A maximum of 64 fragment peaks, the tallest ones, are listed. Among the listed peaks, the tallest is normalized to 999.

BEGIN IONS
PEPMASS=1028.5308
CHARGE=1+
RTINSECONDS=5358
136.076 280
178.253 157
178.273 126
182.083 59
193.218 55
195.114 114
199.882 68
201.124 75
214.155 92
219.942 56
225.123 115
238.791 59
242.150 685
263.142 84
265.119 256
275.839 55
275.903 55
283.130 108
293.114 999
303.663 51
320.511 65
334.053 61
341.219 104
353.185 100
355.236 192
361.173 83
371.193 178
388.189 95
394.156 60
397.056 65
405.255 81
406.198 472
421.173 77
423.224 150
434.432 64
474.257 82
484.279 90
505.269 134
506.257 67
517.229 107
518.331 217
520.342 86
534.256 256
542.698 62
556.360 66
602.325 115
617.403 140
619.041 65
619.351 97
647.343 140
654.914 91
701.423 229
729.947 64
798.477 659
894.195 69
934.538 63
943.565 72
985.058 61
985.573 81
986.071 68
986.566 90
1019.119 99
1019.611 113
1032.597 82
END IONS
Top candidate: YELQLVTY - near certain, 99%
Modified residues: none
Precursor error: +0.9 ppm
Share of listed intensity explained: 37%
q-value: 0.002
From protein: Plectin (PLEC, Q15149)
Position in protein: 1419-1426
Species: Homo sapiens
Neutral mass: 1027.524 Da
Order taken from the database: Y1-E2
Peak annotations:
* 293.114 = b2
* 406.198 = b3
* 136.076 = Y immonium
* 265.119 = a2
* 534.256 = b4
* 355.236 = internal LQL
* 371.193 = internal ELQ
* 647.343 = b5
* 283.130 = y2
* 517.229 = b4-NH3
* 341.219 = internal QLV
* 353.185 = internal ELQ-H2O
* 484.279 = internal ELQL
* 182.083 = y1

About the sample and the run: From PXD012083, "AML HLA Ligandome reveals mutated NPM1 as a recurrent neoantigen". Source organism: Homo sapiens. The sample: clinical group: acute myeloid leukemia; extract: HLA-bound peptides (immunoprecipitation). These are peptides measured without any protease digest. MS/MS fragmentation: HCD.